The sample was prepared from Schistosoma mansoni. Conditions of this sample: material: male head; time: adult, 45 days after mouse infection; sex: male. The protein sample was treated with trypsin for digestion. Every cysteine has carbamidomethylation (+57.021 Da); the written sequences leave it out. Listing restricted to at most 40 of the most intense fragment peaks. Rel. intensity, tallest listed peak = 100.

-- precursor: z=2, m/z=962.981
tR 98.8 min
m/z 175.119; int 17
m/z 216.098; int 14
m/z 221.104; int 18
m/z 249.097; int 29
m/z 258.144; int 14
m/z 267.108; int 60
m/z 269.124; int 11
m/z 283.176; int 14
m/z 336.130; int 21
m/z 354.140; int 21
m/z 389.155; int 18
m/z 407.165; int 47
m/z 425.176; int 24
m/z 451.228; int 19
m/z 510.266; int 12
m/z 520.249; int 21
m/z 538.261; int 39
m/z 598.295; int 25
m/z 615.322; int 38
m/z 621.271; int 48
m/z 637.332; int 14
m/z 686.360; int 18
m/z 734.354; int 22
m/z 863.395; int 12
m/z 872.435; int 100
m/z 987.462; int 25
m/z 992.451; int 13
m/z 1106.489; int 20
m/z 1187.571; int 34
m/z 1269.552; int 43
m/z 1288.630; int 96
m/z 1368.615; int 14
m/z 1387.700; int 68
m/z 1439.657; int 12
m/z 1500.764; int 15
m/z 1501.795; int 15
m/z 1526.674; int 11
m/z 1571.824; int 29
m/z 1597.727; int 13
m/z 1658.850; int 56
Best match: EHSALVTSIDWAPQTNR
Confidence: 99%
Formula: C83H129N25O28; Measured neutral mass: 1923.947 Da
Marked peaks: 175.119: y1, 249.097: b2-H2O, 267.108: b2, 336.130: b3-H2O, 354.140: b3, 407.165: b4-H2O, 425.176: b4, 510.266: a5, 520.249: b5-H2O, 538.261: b5, 598.295: y5-NH3, 615.322: y5, 637.332: b6, 686.360: y6, 872.435: y7, 987.462: y8, 1187.571: y10, 1288.630: y11, 1387.700: y12, 1500.764: y13, 1571.824: y14, 1658.850: y15
Likely co-fragmented peptide: AGSIASAVYNEEISEEEK, 2+, precursor 963.45. Ions: 216.098: b3, 621.271: y5, 734.354: y6, 863.395: y7, 1106.489: y9, 1269.552: y10, 1368.615: y11, 1439.657: y12, 1526.674: y13, 1597.727: y14